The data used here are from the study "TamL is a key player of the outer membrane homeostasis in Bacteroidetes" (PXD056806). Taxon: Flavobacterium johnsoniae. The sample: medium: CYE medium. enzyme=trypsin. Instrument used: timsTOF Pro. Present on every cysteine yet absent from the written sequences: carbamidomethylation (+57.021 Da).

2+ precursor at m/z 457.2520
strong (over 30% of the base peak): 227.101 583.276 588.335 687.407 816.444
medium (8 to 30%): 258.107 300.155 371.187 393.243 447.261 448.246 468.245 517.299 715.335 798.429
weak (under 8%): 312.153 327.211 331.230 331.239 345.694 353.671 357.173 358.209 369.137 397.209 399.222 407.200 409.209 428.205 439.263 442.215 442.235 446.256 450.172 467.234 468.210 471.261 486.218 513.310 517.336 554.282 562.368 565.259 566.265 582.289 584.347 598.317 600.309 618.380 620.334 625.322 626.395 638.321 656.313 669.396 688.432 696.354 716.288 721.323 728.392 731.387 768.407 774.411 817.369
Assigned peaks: 331.23 (y3), 446.26 (y4), 517.30 (y5), 588.34 (y6), 687.41 (y7), 816.44 (y8), 227.10 (b2), 397.21 (b4), 468.25 (b5), 583.28 (b6), 696.35 (b7), 669.40 (y7-18), 798.43 (y8-18), 565.26 (b6-18), 448.25 (precursor-18(2+)), 258.11 (int AAD), 300.16 (int EVA)
Hits:
#1 PEVAADLAK [99%]
Modified residues: none | Formula: C40H68N10O14 | Share of listed intensity explained: 62% | Bond coverage: 7 of 8 | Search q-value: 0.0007 | Protein's organism: Flavobacterium johnsoniae | Measured neutral mass: 912.489 Da | Termini: one end was not made by the enzyme